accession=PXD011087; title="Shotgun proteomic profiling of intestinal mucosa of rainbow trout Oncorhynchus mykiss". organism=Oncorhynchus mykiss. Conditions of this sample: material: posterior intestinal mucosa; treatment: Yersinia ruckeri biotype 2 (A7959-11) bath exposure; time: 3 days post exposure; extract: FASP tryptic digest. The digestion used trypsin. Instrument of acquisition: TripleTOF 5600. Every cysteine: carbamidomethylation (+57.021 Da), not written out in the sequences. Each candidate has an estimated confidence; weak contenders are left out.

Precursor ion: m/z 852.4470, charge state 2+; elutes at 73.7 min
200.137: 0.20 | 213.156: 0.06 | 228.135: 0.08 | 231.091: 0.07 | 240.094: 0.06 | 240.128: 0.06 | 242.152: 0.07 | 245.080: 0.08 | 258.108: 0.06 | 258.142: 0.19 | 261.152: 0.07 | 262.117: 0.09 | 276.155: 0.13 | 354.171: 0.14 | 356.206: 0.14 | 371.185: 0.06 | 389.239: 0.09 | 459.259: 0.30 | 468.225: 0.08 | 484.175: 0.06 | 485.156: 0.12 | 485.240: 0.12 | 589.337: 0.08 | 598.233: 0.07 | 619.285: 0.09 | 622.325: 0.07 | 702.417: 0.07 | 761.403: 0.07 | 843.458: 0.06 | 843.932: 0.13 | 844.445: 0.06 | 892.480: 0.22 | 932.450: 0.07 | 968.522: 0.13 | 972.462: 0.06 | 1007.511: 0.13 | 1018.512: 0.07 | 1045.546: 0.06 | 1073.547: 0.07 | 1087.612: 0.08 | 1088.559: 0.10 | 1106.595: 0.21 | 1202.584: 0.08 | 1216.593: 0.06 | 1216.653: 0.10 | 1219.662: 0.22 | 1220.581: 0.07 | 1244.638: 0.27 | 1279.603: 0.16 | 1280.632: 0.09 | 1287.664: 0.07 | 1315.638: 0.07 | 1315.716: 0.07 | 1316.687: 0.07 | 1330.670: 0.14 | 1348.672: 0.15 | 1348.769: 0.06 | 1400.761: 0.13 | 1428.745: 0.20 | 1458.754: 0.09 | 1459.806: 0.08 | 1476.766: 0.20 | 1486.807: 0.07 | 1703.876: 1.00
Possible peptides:
- NLQELVDRFEALEK, probability 0.99
PTMs: none
Chemical formula: C75H122N20O25
Calculated mass: 1702.8890 Da
Precursor mass error: -5.6 ppm
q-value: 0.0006
Matched peaks: [(200.137, "a_2+"), (228.135, "b_2+"), (258.142, "y_2-H2O+"), (276.155, "y_2+"), (389.239, "y_3+"), (485.240, "b_4+"), (843.458, "precursor-H2O++"), (843.932, "precursor-NH3++"), (892.480, "y_7+"), (968.522, "b_8+"), (1007.511, "y_8+"), (1088.559, "y_9-H2O+"), (1106.595, "y_9+"), (1219.662, "y_10+"), (1244.638, "b_10+"), (1428.745, "b_12+"), (1458.754, "y_12-H2O+"), (1476.766, "y_12+")]